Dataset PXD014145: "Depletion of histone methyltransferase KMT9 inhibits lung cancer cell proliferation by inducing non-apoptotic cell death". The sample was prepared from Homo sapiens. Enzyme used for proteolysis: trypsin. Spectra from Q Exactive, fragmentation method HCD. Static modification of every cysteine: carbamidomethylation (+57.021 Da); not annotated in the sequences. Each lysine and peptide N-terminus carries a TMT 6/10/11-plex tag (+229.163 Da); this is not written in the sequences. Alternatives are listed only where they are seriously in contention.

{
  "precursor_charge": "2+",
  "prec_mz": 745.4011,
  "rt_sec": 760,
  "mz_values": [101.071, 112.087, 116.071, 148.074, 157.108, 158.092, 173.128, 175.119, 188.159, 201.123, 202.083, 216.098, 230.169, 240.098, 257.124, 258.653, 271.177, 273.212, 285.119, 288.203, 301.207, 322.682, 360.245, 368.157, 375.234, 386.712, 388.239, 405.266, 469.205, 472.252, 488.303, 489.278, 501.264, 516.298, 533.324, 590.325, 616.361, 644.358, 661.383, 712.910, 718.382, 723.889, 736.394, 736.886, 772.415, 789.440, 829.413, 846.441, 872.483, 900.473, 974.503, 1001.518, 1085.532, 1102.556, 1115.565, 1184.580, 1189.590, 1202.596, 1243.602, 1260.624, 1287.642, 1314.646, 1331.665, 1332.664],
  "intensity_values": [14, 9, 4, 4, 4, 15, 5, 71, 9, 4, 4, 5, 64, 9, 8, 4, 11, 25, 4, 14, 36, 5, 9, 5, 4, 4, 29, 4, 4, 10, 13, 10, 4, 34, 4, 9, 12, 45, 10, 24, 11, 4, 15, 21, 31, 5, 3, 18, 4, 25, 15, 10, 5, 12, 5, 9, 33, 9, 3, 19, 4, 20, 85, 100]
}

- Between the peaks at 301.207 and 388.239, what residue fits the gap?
  The gap is 87.032, which matches serine (S), residue mass 87.032.

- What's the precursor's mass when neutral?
  Mass (neutral) 1488.788 Da, computed as (m/z − 1.00728) × 2.

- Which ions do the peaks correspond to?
  y(1): 175.119
whole tag: 230.169
b(4): 644.358
b(1): 301.207
b(3): 516.298
y(10): 1189.590
b(5): 772.415
b(2): 388.239
b(6): 900.473
a(1): 273.212
precursor-NH3 2+: 736.886
y(7): 846.441
y(8): 974.503
precursor-H2O 2+: 736.394
y(1)-NH3: 158.092
immonium Q: 101.071
y(2): 288.203
a(3): 488.303
a(4): 616.361
y(9): 1102.556
y(6): 718.382
y(2)-NH3: 271.177
y(4): 489.278
y(4)-NH3: 472.252
b(7): 1001.518
a(2): 360.245
immonium R-NH3: 112.087
b(9)-H2O: 1184.580
b(9): 1202.596
y(5): 590.325
int QQ: 257.124
int SQ: 216.098
y(9)-NH3: 1085.532
b(8): 1115.565
int SI-CO: 173.128
y(3): 375.234
int SI: 201.123
int NS: 202.083
y(1)-H2O: 157.108
a(6): 872.483
y(7)-NH3: 829.413

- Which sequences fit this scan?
  ASQQQQTNSIR
Certainty: 99%

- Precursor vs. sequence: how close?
  Compared with the calculated m/z (745.3997), the error amounts to +1.9 ppm.

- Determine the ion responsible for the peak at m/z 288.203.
  m/z 288.203 is due to y(2), that is, the last 2 residues (IR), charge 1+.

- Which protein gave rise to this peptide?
  Nibrin (NBN, O60934), residues 446 to 456.